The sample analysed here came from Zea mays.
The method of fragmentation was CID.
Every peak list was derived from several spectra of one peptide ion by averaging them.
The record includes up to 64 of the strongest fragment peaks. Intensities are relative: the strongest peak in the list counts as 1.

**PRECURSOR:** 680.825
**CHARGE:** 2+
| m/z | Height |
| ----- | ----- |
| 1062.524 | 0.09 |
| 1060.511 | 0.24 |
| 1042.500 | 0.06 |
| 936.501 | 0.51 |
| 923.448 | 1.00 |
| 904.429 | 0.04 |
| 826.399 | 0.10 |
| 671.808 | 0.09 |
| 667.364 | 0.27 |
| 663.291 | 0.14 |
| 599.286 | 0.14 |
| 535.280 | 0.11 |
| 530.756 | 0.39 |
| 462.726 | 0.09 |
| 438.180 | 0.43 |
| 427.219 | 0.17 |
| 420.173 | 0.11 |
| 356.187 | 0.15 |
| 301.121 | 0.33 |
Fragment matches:
b(2): 301.121
b(3)-H2O: 420.173
b(3): 438.180
y(9)++: 530.756
y(5): 535.280
y(10)++: 599.286
b(5): 663.291
precursor-H2O++: 671.808
y(7): 826.399
y(8): 923.448
y(9)-H2O: 1042.500
y(9): 1060.511
Peptide candidates:
#1 YHHPQYFSGPK: confident
Formula: C65H85N17O16
Monoisotopic mass: 1359.6360 Da
Bond coverage: 6 of 10